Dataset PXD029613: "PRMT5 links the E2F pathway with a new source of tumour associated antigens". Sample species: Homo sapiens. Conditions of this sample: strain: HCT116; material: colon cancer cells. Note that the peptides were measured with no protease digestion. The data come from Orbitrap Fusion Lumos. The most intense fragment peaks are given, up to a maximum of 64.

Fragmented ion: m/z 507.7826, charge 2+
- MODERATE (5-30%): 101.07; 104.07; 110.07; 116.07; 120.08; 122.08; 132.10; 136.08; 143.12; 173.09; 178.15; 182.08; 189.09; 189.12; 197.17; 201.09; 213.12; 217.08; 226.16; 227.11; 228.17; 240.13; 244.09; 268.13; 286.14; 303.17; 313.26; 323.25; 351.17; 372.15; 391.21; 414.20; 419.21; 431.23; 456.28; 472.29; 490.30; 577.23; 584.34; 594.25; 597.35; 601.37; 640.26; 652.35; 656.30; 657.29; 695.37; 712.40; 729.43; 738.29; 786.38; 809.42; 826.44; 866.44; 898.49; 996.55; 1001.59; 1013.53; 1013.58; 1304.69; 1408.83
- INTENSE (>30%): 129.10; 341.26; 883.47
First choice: KVIDQQNGL (very strong)
Modifications: none
Precursor mass error: +0.1 ppm
Bond coverage: 7 of 8
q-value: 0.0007
Order not fixed by the main ion series: K1-V2
Peaks accounted for:
b3	341.26
b8	883.47
b6	712.40
b4	456.28
y2	189.12
b7	826.44
y1	132.10
b5	584.34
b2	228.17
b7-NH3	809.42
y4-NH3	414.20
b3-H2O	323.25
b8-NH3	866.44
y3	303.17
y3-NH3	286.14
y6-NH3	657.29
y6-H2O	656.30
b6-NH3	695.37
int DQQ	372.15
a3	313.26
imm Q	101.07
y4	431.23